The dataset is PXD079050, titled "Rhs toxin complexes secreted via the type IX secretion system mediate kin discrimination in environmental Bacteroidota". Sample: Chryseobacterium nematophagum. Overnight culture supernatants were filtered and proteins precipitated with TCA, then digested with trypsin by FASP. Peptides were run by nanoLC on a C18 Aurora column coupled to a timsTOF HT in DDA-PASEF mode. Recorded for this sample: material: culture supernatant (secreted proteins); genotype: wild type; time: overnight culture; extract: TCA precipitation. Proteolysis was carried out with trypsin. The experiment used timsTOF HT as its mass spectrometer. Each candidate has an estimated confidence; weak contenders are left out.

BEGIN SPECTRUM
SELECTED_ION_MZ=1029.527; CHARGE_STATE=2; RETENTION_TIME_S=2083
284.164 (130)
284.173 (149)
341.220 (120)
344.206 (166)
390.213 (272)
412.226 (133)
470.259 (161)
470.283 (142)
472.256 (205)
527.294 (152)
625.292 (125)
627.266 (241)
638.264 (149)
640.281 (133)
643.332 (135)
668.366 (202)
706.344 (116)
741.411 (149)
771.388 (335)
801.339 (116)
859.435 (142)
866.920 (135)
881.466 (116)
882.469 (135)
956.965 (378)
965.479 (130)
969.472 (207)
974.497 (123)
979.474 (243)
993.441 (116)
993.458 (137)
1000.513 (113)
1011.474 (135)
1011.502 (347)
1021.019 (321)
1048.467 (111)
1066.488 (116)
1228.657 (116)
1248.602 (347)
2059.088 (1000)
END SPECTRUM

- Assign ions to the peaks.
  - 284.173: y2
- 527.294: y4
- 993.441: y8
- 1248.602: y11
- 341.220: b3
- 470.259: b4
- 668.366: b6
- 881.466: b9
- 1228.657: b12
- 625.292: y5-NH3
- 1021.019: prec-NH3²⁺

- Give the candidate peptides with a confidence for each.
  IINEPTAAALAYGMDKN(+0.98)HK [strong, 95%]

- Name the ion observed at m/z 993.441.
  The signal at m/z 993.441 corresponds to y8, namely the last 8 residues (YGMDKNHK), charge 1+.

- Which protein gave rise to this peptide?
  Chaperone protein DnaK (dnaK, A0A3M7LBM4), residues 166 to 184.

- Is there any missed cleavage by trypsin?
  The missed-cleavage count is 1, with no cut after K16.